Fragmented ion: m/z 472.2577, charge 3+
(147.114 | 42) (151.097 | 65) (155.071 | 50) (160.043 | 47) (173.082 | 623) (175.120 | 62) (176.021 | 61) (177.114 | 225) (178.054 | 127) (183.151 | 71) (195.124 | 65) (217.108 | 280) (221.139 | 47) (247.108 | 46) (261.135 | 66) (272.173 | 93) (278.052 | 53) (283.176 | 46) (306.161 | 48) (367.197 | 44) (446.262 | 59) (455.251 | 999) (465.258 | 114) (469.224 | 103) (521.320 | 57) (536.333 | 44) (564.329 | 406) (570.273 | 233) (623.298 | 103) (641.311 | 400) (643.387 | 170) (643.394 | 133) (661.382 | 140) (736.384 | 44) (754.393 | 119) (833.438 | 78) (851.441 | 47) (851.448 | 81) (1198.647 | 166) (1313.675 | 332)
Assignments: {"564.329": "b5", "641.311": "y5", "570.273": "y4", "661.382": "b6", "754.393": "y6", "465.258": "b4", "469.224": "y3", "623.298": "y5-18", "851.448": "y7", "833.438": "y7-18", "175.120": "y1", "306.161": "y2", "536.333": "a5", "736.384": "y6-18"}
Peptide: K[Carbamyl]HGVVPLATYMR
Certainty: likely, 80%
Close rivals: [Carbamyl]-KHGVVPLATYMR - long shot, 10%
Neutral mass: 1413.751 Da

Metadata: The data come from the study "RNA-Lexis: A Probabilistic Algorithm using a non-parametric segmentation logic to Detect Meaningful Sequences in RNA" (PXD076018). The biological source of the sample is Homo sapiens. Cleaved with trypsin. Recorded on Orbitrap Exploris 480. Fragment peaks have been charge-reduced to 1+ wherever their charge could be determined.